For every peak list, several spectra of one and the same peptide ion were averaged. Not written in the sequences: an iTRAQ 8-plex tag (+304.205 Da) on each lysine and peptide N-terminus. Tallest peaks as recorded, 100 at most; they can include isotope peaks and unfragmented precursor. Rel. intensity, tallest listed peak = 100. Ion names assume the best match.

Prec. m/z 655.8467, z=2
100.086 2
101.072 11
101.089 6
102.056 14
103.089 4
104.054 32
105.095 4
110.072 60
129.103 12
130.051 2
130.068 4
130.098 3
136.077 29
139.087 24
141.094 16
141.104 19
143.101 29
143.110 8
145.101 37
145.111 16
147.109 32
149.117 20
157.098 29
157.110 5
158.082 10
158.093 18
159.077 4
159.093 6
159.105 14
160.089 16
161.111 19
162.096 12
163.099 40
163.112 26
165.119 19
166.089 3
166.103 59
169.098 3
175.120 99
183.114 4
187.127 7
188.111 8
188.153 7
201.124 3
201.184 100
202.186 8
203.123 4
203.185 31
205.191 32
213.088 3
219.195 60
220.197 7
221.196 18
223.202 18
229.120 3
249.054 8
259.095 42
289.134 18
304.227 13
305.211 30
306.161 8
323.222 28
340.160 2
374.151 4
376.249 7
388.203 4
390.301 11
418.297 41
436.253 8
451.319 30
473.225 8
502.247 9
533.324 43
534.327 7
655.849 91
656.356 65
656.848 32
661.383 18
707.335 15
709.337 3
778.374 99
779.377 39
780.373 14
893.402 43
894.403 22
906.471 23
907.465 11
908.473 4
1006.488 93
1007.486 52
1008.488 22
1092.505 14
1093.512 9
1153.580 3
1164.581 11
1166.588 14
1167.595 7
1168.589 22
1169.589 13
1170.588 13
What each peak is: 175.120 y1 +R, 306.161 y2 +M, 707.335 y6, 778.374 y7 +A, 893.402 y8 +D, 418.297 b1 +L, 533.324 b2 +D, 661.383 b4 +AG, 906.471 b6 +MN, 157.110 y1-18, 158.093 y1-17, 289.134 y2-17, 388.203 y3-17, 502.247 y4-17, 390.301 a1, 655.849 p^2, 374.151 int AGMN, 104.054 imm. M, 305.211 whole tag, 159.093 y1-17 M+1, 534.327 b2 M+1, 656.356 p^2 M+1, 656.848 p^2 M+2, 779.377 y7 M+1, 780.373 y7 M+2, 894.403 y8 M+1, 907.465 b6 M+1, 908.473 b6 M+2
Candidates, best first:
  LDAGMNVMR (confidence 0.99)
Theoretical neutral mass: 1309.6789 Da
Matched intensity: 38%
From protein: Pyruvate kinase I (pykF, P0AD61)
Organism: Escherichia coli

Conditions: Species sampled: Escherichia coli. Fragmentation = HCD.